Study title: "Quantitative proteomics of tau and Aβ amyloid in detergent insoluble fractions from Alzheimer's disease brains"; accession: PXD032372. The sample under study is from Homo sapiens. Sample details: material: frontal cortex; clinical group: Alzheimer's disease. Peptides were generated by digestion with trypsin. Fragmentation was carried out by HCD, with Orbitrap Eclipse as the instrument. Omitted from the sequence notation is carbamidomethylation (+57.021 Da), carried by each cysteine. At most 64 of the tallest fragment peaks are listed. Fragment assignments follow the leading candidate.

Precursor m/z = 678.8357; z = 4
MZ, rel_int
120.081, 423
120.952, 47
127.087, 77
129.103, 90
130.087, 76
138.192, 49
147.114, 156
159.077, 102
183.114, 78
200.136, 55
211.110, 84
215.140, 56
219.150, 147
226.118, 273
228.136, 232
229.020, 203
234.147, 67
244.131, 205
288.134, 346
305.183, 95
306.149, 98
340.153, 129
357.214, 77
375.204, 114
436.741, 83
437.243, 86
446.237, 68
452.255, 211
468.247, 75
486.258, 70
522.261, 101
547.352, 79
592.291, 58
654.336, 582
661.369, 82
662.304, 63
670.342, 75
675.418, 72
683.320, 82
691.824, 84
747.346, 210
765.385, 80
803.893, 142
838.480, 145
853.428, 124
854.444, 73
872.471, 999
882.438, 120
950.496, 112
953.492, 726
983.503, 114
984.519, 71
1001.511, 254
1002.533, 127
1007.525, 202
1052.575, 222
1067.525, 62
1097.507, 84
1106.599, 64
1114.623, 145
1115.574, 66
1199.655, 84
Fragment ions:
mz,ion
147.114,y1 +K
654.336,y5
853.428,y7 +AQ
950.496,y8 +P
1007.525,y9 +G
1106.599,y10 +V
211.110,b2 +(pyro)-QV
340.153,b3 +E
683.320,b12(2+)
747.346,b13(2+) +Q
803.893,b14(2+) +L
129.103,y1-H2O
130.087,y1-NH3
765.385,y6-NH3
522.261,b5-H2O
183.114,a2
Plausible peptides:
1. (pyro)-QVEVTVHKGDECQLVGPAQPSHWK, probability 90%
Mass error: +0.4 ppm
Share of listed intensity explained: 25%
Observed mass: 2711.314 Da
Residues whose order the peaks leave open: Q1-V2, V4-C12, A18-Q19, P20-W23
Probably mixed in: GTFVDYQTTVVK (2+), giving b2 159.077, b3 306.149, y5 547.352, y7 838.480, y9 1052.575